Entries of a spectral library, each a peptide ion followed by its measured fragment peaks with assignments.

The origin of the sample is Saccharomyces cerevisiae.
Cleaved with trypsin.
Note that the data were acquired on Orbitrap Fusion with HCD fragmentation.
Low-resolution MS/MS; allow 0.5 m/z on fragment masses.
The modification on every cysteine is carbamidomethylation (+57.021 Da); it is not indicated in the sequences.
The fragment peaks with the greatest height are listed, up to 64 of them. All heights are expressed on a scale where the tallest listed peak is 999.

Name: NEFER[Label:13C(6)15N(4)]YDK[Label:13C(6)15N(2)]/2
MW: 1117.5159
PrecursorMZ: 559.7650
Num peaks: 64
120.15 192 Imm-F
129.12 198
130.12 180
136.02 999 Imm-Y
137.05 812
143.09 103
155.05 571 y1
159.00 352
185.00 139
187.09 119
198.98 214
216.10 525 a2
217.11 146
221.11 115
226.10 215 b2-H2O
244.06 393 b2
270.12 135 y2
310.07 125
318.13 193
332.10 108
352.13 126
355.90 108
387.23 114
391.11 120 b3
408.23 118
415.25 116
438.40 280 y6(2+)
443.09 105
463.32 146
484.35 115
493.85 295
502.56 440 y7(2+)
503.29 107
507.55 225
508.16 169
520.37 167
521.41 113
531.31 107
532.58 109
533.59 109
541.45 172
542.32 482
550.49 229
551.39 760
599.29 217 y4
615.30 224
721.33 167
728.34 247 y5
739.25 104
769.34 115
773.31 119
801.34 208
857.41 130 y6-H2O
874.60 127
875.42 900 y6
876.38 309 y6 13C
878.36 110
955.36 286
956.40 112
964.40 398 b7
965.41 285 b7 13C
982.35 125
1004.44 109 y7
1014.43 150
Assignment confidence: 0.99

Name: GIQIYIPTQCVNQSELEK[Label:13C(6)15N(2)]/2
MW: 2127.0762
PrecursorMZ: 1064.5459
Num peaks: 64
135.97 78 Imm-Y
136.97 45
143.12 114 a2
171.09 166 b2
197.11 59
214.07 70
242.14 186
249.11 83
277.12 156
284.14 61 y2
299.15 999 b3
300.18 203
334.15 88
367.09 75
384.18 92 a4
388.04 76
395.09 52 b4-NH3
397.20 85 y3
405.21 146
412.22 557 b4
413.19 176 b4 13C
417.18 94
419.18 93
445.12 77
447.16 104
462.09 126
463.14 44
464.19 49
473.14 46
480.29 81
487.14 61
501.24 82
502.27 50
525.25 47
526.19 46
530.26 195
531.19 65
547.27 201 a5
548.24 101
557.25 74 b5-H2O
558.26 255 b5-NH3
559.14 80 b5-NH3 13C
560.18 70
575.27 639 b5
576.26 283 b5 13C
577.43 63
586.27 66
613.26 90 y5
643.34 107
660.39 144 a6
661.38 94
670.36 68 b6-H2O
688.37 245 b6
689.39 146
700.27 46
721.08 300 y12(2+)
777.50 105 y13(2+)
828.29 56
855.42 92 y7
856.44 64 y7 13C
1114.52 79 y9
1115.55 60 y9 13C
1440.62 122 y12
1441.63 118 y12 13C
Assignment confidence: 0.99

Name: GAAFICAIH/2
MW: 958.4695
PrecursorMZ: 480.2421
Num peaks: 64
120.07 999 Imm-F
121.04 95
127.02 103
129.06 621 b2
131.08 115
136.01 140
155.04 470
156.00 914 y1
157.03 113
159.02 124
173.04 174
175.13 87
185.01 170
191.04 382
192.07 74
193.10 88
200.11 766 b3
201.03 154
202.10 151
207.07 86
219.05 219
232.02 125
233.13 365
235.07 120
254.12 123
261.13 119
263.01 89
269.09 290 y2
270.18 77
274.09 93
302.12 138
307.26 206 y5(2+)
319.11 272
332.22 78
340.18 258 y3
345.11 464
347.12 128 b4
355.20 158
380.79 217 y6(2+)
401.27 137
421.16 139
430.25 85
458.31 122
468.25 162
471.41 114 precursor-H2O(2+)
483.14 106
492.24 236
493.17 85
500.20 998 y4
501.12 278 y4 13C
539.30 304
540.25 108
563.25 92
585.29 78
613.32 834 y5
614.26 328 y5 13C
654.35 359
655.35 160
759.26 130
760.34 365 y6
761.36 188 y6 13C
801.43 163
831.32 144 y7
832.28 99 y7 13C
Assignment confidence: 0.99

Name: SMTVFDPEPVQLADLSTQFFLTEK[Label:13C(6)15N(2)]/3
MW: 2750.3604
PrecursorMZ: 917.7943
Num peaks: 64
120.15 271 Imm-F
143.06 376
155.04 373 y1
169.13 294
173.08 350
183.14 212
185.05 189
191.11 466 a2
197.16 272
201.12 512
214.15 202
219.07 551 b2
227.05 341
284.12 416 y2
300.22 235
302.08 999 b3-H2O
303.06 239
320.11 873 b3
324.32 191
325.17 868
326.05 237
342.11 224
373.22 205
385.24 871 y3
401.15 974 b4-H2O
402.14 316 b4-H2O 13C
419.16 526 b4
423.17 262
438.22 246
463.17 230
498.27 650 y4
499.29 257 y4 13C
509.25 236
538.25 196 a5
548.21 265 b5-H2O
551.37 287
566.24 253 b5
624.31 400
625.30 189
645.30 643 y5
646.29 295 y5 13C
663.25 280 b6-H2O
664.38 280
666.35 224
681.20 372 b6
682.29 205 b6 13C
792.41 483 y6
793.48 303 y6 13C
850.39 401
851.44 255
889.38 228 b8-H2O
907.46 291 b8 or b17-H2O(2+)
908.45 297
920.47 358 y7
921.41 246 y7 13C
923.53 278
965.44 204
1021.50 526 y8
1022.48 434 y8 13C
1023.44 201
1036.60 453
1108.54 875 y9
1109.52 766 y9 13C
1110.52 225
Assignment confidence: 0.99